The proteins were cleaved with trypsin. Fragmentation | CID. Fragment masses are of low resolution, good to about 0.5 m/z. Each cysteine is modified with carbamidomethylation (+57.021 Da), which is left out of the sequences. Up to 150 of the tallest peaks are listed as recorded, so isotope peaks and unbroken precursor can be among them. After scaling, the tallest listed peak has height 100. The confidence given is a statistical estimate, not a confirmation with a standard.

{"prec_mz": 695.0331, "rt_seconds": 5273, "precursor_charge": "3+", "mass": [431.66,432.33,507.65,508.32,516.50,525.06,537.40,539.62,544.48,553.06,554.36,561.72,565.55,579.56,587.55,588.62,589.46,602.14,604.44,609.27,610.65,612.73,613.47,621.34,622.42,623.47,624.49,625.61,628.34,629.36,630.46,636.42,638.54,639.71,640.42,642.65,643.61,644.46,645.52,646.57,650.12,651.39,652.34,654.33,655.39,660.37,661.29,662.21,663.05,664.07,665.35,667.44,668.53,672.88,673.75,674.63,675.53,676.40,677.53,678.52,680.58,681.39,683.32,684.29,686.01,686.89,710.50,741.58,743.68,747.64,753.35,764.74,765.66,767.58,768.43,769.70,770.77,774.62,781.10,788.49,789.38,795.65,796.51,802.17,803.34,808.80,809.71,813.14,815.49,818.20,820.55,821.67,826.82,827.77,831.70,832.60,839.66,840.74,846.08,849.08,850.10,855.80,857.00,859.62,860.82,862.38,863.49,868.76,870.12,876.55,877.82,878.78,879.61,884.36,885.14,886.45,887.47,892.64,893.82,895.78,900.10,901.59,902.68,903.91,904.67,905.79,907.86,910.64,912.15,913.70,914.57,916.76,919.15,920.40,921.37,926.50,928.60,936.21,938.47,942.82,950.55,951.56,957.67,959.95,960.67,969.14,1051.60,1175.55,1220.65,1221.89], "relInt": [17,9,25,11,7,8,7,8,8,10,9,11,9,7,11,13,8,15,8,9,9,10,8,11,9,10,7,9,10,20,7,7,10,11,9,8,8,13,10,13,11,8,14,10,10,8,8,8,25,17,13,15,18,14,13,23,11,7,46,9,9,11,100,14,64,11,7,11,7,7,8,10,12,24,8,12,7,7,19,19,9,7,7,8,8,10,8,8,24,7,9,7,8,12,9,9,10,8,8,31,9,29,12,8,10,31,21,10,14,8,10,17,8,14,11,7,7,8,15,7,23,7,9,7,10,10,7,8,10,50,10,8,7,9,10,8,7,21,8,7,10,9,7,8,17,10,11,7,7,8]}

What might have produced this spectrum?
EKEYYLKDIINHLNYK (near certain)

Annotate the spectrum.
y4: 537.40
y9 2+: 565.55
y10 2+: 629.36
y11 2+: 686.01
y12 2+: 767.58
y6: 788.49
y6 iso1: 789.38
y13 2+: 849.08
y7: 901.59
y14 2+: 913.70